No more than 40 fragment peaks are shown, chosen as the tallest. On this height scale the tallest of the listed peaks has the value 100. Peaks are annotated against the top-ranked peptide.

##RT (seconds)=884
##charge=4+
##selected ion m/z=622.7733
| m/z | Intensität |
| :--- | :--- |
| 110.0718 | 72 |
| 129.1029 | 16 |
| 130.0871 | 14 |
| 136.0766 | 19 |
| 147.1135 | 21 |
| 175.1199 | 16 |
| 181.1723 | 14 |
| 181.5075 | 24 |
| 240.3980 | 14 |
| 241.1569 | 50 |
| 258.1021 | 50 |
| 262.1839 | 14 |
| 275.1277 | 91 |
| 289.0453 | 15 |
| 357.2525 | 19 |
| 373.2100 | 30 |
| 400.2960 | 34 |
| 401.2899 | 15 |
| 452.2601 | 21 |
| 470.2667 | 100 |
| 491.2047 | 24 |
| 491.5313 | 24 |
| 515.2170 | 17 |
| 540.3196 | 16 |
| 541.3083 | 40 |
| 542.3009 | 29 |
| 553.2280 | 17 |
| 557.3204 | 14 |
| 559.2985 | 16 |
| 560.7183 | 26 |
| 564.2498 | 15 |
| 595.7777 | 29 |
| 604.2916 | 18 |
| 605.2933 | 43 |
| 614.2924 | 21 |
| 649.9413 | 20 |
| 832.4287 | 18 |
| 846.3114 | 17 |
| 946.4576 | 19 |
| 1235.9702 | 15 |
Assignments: 147.1135 y1 +K; 373.2100 y3 +PE; 470.2667 y4 +P; 541.3083 y5 +A; 832.4287 y7 +YQ; 946.4576 y8 +N; 275.1277 b2 +HH; 560.7183 b9(2+); 491.2047 b12(3+) +VHD; 649.9413 b16(3+); 129.1029 y1-H2O; 130.0871 y1-NH3; 452.2601 y4-H2O; 110.0718 immonium H; 136.0766 immonium Y
Proposed sequence: HHPEHHDDDVHDANYQAPPEK, probable, 90%
Modifications: none
Chemical formula: C106H146N34O37
Calculated mass: 2487.0588 Da
Mass error: +2.1 ppm
Intensity explained: 49%
Bond coverage: 9 of 20
Taxon: Drosophila melanogaster
Observed mass: 2487.064 Da
Order taken from the database: P3-D9, V10-D12, Y15-Q16, P19-E20

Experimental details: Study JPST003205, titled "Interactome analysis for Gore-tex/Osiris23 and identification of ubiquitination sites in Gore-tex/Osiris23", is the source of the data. Material from Drosophila melanogaster was analysed. Sample conditions: strain: Schneider 2 (S2) cells; material: cultured cells; medium: Sf-900II serum-free medium. The protein sample was treated with trypsin for digestion.